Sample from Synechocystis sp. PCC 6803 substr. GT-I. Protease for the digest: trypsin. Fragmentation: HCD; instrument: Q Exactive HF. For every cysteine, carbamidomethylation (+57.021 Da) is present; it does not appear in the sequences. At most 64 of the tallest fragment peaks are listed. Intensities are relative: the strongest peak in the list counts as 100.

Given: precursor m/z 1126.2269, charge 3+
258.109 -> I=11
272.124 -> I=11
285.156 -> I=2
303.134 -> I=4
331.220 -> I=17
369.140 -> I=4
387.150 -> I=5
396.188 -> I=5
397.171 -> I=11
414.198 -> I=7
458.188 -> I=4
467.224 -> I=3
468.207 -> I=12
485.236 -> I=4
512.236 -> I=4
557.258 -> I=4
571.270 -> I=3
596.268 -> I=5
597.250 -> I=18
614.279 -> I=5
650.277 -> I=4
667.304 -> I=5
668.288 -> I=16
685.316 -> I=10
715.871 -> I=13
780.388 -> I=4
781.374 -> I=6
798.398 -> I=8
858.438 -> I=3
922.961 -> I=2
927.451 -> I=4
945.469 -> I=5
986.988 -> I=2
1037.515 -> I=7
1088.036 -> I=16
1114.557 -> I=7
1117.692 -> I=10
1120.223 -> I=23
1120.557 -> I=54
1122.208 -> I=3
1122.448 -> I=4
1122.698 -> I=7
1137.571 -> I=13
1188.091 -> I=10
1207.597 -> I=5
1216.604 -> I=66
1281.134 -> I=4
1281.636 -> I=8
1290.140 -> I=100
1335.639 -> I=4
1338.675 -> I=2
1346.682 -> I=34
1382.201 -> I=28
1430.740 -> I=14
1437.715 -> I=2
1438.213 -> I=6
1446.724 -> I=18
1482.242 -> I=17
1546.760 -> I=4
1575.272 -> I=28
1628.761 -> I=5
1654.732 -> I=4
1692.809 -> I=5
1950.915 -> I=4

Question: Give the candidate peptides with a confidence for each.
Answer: QVGEAEAIFGTVTTQEVADAVEAATNQSLDRR (99%)

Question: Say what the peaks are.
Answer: 331.22 y2, 1430.74 y13, 715.87 y13²⁺, 858.44 y16²⁺, 922.96 y17²⁺, 986.99 y18²⁺, 1037.52 y19²⁺, 1088.04 y20²⁺, 1137.57 y21²⁺, 1188.09 y22²⁺, 1216.60 y23²⁺, 1290.14 y24²⁺, 1346.68 y25²⁺, 1382.20 y26²⁺, 1446.72 y27²⁺, 1482.24 y28²⁺, 1546.76 y29²⁺, 1575.27 y30²⁺, 285.16 b3, 414.20 b4, 485.24 b5, 614.28 b6, 685.32 b7, 798.40 b8, 945.47 b9, 1114.56 y10-NH3, 1207.60 y23-H2O²⁺, 1281.13 y24-H2O²⁺, 1281.64 y24-NH3²⁺, 1437.72 y27-H2O²⁺, 1438.21 y27-NH3²⁺, 396.19 b4-H2O, 397.17 b4-NH3, 467.22 b5-H2O, 468.21 b5-NH3, 596.27 b6-H2O, 597.25 b6-NH3, 667.30 b7-H2O, 668.29 b7-NH3, 780.39 b8-H2O, 781.37 b8-NH3, 927.45 b9-H2O, 1120.22 precursor-H2O³⁺, 1120.56 precursor-NH3³⁺, 258.11 internal QE, 272.12 internal AEA, 387.15 internal GEAE

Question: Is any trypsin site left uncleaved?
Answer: 1 skipped, after R31.

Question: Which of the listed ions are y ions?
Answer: y2, y13, y16, y17, y18, y19, y20, y21, y22, y23, y24, y25, y26, y27, y28, y29 and y30.